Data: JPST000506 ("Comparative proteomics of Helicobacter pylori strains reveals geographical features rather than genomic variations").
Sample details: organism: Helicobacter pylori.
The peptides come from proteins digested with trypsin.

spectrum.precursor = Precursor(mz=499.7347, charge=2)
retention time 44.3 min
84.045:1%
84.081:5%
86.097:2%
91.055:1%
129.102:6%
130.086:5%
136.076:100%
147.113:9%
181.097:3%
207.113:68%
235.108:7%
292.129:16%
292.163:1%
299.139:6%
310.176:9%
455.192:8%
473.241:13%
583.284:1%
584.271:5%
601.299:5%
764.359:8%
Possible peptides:
1. AYYQYYK - 99%
Elemental formula: C50H63N9O13
Calculated mass: 997.4545 Da
Precursor mass error: +0.3 ppm
Matched intensity: 95%
Bonds covered: 5 of 6
Taxon: Helicobacter pylori
Observed mass: 997.455 Da
Residues whose order the peaks leave open: A1-Y2
Interpreted peaks:
mz,ion
84.045,imm Q-NH3
84.081,imm K-NH3
129.102,y1-H2O+
130.086,y1-NH3+
136.076,imm Y
147.113,y1+
207.113,a2+
235.108,b2+
292.129,YQ internal
310.176,y2+
455.192,YYQ internal
473.241,y3+
583.284,y4-H2O+
584.271,y4-NH3+
601.299,y4+
764.359,y5+